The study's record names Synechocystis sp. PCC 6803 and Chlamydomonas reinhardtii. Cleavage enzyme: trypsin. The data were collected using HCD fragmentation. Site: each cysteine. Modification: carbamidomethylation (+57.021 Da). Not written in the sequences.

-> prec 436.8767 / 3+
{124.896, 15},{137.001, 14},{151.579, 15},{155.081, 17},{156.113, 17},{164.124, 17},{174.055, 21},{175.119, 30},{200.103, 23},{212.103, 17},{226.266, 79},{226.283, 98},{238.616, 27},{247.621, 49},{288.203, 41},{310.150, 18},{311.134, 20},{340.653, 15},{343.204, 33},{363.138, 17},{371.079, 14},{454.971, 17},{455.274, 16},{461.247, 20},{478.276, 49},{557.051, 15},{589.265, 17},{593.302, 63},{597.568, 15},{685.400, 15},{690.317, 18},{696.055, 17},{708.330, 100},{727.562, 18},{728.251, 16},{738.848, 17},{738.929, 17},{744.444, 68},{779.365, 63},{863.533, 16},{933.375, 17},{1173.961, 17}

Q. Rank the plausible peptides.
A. QAQTTADDW(kyn)LR
ID confidence: 0.90

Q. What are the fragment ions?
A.
| m/z | ion |
|---|---|
| 708.330 | y5 |
| 593.302 | y4 |
| 779.365 | y6 |
| 478.276 | y3 |
| 288.203 | y2 |
| 175.119 | y1 |
| 200.103 | b2 |
| 311.134 | b3-NH3 |
| 461.247 | y3-NH3 |
| 310.150 | b3-H2O |
| 690.317 | y5-H2O |

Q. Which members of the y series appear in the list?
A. y1, y2, y3, y4, y5 and y6.

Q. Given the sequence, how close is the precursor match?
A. Taking 436.8775 as the calculated m/z, the error equals -1.8 ppm.